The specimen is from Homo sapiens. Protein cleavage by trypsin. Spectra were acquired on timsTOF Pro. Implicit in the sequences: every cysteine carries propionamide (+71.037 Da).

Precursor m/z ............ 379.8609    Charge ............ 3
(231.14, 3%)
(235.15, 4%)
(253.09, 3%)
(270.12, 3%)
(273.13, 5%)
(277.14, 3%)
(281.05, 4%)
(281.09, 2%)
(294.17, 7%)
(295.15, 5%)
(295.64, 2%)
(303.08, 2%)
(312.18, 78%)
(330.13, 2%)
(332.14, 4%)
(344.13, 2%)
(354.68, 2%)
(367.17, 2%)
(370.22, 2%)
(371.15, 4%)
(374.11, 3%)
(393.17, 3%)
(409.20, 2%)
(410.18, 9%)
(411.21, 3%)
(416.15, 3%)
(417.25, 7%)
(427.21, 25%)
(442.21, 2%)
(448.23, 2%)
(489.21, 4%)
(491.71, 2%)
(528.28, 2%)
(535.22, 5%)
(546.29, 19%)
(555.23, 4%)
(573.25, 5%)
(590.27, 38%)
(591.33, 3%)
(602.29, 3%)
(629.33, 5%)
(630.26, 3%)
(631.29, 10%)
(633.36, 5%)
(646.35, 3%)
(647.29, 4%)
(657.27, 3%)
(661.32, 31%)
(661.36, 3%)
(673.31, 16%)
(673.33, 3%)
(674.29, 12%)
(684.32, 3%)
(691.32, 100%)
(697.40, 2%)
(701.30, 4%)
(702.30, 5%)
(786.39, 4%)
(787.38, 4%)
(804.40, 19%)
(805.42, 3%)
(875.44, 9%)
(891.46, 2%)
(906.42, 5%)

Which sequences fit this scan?
YVALTYDHR (prob. 0.99)

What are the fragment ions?
312.18 -> y2, 427.21 -> y3, 590.27 -> y4, 295.64 -> y4++, 691.32 -> y5, 804.40 -> y6, 875.44 -> y7, 294.17 -> y2-H2O, 295.15 -> y2-NH3, 409.20 -> y3-H2O, 410.18 -> y3-NH3, 573.25 -> y4-NH3, 673.31 -> y5-H2O, 674.29 -> y5-NH3, 786.39 -> y6-H2O, 787.38 -> y6-NH3, 235.15 -> a2, 253.09 -> internal DH

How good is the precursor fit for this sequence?
Theory gives m/z 379.8611; the error is then -0.5 ppm.

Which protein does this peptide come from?
Dihydrolipoyllysine-residue succinyltransferase component of 2-oxoglutarate dehydrogenase complex, mitochondrial (DLST, P36957), residues 417 to 425.